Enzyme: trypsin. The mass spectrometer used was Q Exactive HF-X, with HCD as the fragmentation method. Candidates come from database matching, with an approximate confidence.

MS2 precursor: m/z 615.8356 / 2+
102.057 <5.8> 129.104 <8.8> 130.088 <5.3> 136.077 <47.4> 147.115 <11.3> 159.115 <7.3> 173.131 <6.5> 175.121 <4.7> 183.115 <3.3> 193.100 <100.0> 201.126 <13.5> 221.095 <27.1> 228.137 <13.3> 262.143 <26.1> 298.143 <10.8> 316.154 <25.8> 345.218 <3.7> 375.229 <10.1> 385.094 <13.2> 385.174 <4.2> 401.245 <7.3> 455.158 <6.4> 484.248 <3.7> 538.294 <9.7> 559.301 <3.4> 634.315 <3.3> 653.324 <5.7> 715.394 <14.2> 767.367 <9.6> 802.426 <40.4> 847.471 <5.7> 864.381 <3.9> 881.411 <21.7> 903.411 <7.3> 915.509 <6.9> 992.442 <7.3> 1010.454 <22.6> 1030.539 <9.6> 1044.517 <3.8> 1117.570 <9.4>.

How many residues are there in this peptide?
11 residues in total.

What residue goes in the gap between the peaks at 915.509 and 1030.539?
The gap equals 115.030 and corresponds to aspartate (D), which has a residue mass of 115.027.

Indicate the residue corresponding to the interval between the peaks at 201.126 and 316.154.
The gap amounts to 115.028; the matching residue is aspartate (D) at residue mass 115.027.

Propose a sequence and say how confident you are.
- ISDISVGQQQR | 99%

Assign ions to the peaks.
- 802.43: y7
- 316.15: b3
- 715.39: y6
- 201.13: b2
- 298.14: b3-H2O
- 1030.54: y9
- 1117.57: y10
- 915.51: y8
- 173.13: a2
- 175.12: y1
- 559.30: y4
- 183.12: b2-H2O
Probably mixed in: GYENNDYIDK/2 at m/z 615.78, with y1 147.12, b2 221.10, y2 262.14, y3 375.23, y4 538.29, y5 653.32, y6 767.37, y7 881.41, y8 1010.45